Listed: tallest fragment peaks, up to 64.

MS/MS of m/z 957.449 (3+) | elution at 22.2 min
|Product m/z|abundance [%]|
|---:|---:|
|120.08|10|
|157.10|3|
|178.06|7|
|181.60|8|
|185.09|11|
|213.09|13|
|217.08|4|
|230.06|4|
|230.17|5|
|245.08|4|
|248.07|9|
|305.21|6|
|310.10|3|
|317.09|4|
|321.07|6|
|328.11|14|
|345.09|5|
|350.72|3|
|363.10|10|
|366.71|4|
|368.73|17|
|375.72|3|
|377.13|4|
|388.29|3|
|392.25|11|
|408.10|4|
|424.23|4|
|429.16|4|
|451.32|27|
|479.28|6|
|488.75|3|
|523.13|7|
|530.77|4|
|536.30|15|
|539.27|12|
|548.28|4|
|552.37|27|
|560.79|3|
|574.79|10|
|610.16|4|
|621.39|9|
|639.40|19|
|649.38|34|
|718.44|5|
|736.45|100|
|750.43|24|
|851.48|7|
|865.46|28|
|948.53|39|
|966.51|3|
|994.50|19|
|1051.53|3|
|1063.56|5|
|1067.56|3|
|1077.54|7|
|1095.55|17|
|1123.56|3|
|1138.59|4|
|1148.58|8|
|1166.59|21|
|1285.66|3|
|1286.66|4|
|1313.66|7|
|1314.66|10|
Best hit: (tmtpro)-SSGLTDETAFSC(cam)C(cam)SDPDPSTK(tmtpro), 99%
Formula: C106[13C]14H190N26[15N]4O46S2
Intensity explained: 86%
Bond coverage: 17 of 20
Source protein: Lactoylglutathione lyase (Glo1, Q9CPU0)
Residues: 8-28
Precursor neutral mass: 2869.325 Da
Cleavage: one end was not made by the enzyme
Order not fixed by the main ion series: S11-S14
Fragment matches:
ion	m/z
imm F	120.08
int(PS-CO)	157.10
int(PS)	185.09
int(DP)	213.09
int(TD)	217.08
int(SC(cam)-H2O)	230.06
int(DE)	245.08
int(SC(cam))	248.07
intact tag	305.21
int(C(cam)C(cam))	321.07
int(DPD)	328.11
int(C(cam)SD-H2O)	345.09
int(C(cam)SD)	363.10
y4++	368.73
b1+	392.25
int(SC(cam)C(cam))	408.10
y1+	451.32
b2+	479.28
int(C(cam)C(cam)SD)	523.13
b3+	536.30
y2+	552.37
y3-H2O+	621.39
y3+	639.40
b4+	649.38
y4-H2O+	718.44
y4+	736.45
b5+	750.43
y5+	851.48
b6+	865.46
y6+	948.53
a7+	966.51
b7+	994.50
y7+	1063.56
a8+	1067.56
b8-H2O+	1077.54
b8+	1095.55
a9+	1138.59
b9-H2O+	1148.58
b9+	1166.59
a10+	1285.66
a10+ isotope	1286.66
b10+	1313.66
b10+ isotope	1314.66

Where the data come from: Taxon: Mus musculus. The sample: multiplex: pooled TMTpro-16plex channels of mixed experimental conditions. For digestion, trypsin was used. The peptide ions were fragmented by HCD; the mass spectrometer was Orbitrap Eclipse.